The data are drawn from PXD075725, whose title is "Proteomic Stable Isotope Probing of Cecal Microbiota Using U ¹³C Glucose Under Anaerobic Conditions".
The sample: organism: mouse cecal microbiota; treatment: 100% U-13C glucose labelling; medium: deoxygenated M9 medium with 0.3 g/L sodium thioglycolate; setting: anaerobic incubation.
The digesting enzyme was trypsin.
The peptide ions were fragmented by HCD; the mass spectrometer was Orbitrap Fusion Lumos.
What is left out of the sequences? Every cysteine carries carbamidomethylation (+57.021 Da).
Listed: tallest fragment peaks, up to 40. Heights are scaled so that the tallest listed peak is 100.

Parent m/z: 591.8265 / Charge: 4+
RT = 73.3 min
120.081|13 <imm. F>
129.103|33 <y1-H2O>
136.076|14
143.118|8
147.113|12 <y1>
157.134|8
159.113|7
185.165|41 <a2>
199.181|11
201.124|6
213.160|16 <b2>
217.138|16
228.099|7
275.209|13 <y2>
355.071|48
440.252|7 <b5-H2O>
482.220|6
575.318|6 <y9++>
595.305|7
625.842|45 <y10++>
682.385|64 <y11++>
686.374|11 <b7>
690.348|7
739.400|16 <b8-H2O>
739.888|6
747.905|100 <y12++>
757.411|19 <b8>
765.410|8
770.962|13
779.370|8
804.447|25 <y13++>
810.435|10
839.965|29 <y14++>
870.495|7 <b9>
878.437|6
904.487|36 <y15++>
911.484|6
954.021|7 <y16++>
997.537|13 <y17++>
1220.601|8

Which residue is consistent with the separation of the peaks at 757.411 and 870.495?
The gap comes to 113.084. The residue that fits is leucine or isoleucine (L/I), residue mass 113.084.

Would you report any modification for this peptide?
Modifications to report: none.

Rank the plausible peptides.
  VLGTSVEAIMITEDRDLFVKK | almost certain

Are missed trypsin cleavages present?
2; cleavage was missed after R15 and K20.

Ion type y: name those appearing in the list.
y1, y2, y9, y10, y11, y12, y13, y14, y15, y16 and y17.